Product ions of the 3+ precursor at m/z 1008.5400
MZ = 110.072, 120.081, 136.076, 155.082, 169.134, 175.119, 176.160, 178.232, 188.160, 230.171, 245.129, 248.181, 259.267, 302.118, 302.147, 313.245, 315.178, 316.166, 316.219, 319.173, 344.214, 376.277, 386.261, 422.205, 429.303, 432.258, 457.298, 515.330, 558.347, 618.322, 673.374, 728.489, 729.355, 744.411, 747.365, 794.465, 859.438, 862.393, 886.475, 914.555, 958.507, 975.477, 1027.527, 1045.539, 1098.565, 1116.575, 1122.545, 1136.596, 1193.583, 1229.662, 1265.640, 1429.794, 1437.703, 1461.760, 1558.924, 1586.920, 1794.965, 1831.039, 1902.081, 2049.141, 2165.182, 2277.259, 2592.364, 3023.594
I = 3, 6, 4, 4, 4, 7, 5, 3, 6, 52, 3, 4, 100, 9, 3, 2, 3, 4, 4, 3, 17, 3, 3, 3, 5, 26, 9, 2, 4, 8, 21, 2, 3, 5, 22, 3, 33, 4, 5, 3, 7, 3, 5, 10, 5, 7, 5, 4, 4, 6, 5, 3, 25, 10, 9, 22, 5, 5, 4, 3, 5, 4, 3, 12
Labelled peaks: F immonium = 120.081 | y1 = 175.119 | tag ion = 230.171 | internal PF = 245.129 | y3-NH3 = 302.147 | internal PFA = 316.166 | a1 = 316.219 | y3 = 319.173 | b1 = 344.214 | a2 = 429.303 | y4 = 432.258 | b2 = 457.298 | b3 = 558.347 | y6 = 618.322 | b4 = 673.374 | y7-H2O = 729.355 | b5 = 744.411 | y7 = 747.365 | b6 = 859.438 | y8 = 862.393 | b7 = 958.507 | y9 = 975.477 | b8-H2O = 1027.527 | b8 = 1045.539 | b9-H2O = 1098.565 | b9 = 1116.575 | y10 = 1122.545 | y11 = 1193.583 | b10 = 1229.662 | y13 = 1437.703 | a11 = 1558.924 | b11 = 1586.920 | y14 = 1794.965 | b13 = 1831.039 | b14 = 1902.081 | b15 = 2049.141 | y18 = 2165.182 | b17 = 2277.259 | b20 = 2592.364
First choice: (tmt)-NLTDADVSALK(tmt)PFAFIDEADISGR (firm)
PTMs: a TMT 6/10/11-plex tag on the N-terminus and a TMT 6/10/11-plex tag on K11
Calculated mass: 3022.6017 Da
Intensity explained: 65%
Cleavages seen: 20 of 23
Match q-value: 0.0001
From protein: Aminomethyltransferase (gcvT, P54378)
Protein positions: 157-180
Neutral mass: 3022.598 Da

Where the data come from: Sample species: Bacillus subtilis PY79. Experimental condition: strain: PY79; material: mature spores; extract: high pH reversed-phase peptide fraction; fraction: 5. Proteins were cut into peptides with trypsin. Instrument | Orbitrap Fusion.